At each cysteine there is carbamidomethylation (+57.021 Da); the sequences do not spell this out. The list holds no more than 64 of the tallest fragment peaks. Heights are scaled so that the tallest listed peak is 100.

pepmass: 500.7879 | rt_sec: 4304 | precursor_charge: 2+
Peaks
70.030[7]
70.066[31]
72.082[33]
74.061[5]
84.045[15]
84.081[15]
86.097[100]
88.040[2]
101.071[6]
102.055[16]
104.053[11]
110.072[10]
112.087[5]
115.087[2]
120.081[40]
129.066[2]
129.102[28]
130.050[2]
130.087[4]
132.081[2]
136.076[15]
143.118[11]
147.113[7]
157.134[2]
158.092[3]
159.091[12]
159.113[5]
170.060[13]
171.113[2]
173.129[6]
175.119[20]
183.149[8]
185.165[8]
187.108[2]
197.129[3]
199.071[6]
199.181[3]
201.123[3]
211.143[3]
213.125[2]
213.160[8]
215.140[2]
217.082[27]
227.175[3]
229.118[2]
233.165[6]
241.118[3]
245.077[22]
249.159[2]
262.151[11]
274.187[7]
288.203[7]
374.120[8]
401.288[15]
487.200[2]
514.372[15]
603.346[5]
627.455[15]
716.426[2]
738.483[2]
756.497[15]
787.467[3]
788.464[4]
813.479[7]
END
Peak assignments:
- 84.045: imm E-H2O
- 86.097: imm L/I
- 88.040: a1
- 102.055: imm E
- 112.087: imm R-NH3
- 158.092: y1-NH3
- 175.119: y1
- 217.082: a2
- 245.077: b2
- 288.203: y2
- 374.120: b3
- 401.288: y3
- 487.200: b4
- 514.372: y4
- 627.455: y5
- 738.483: y6-H2O
- 756.497: y6
Top hit: N[Deamidated]EELILLR
Confidence: almost certain, 98%
Elemental formula: C44H77N11O15
Matched intensity: 43%
Bonds covered: 6 of 7
Source protein: Lipoprotein (MXAN_4747, Q1D364)
Observed mass: 999.561 Da

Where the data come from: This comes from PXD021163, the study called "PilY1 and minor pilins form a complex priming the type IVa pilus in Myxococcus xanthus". This one is from Myxococcus xanthus DK 1622. The sample: strain: DK1622 derivative. The sample was digested using trypsin. MS instrument: Q Exactive.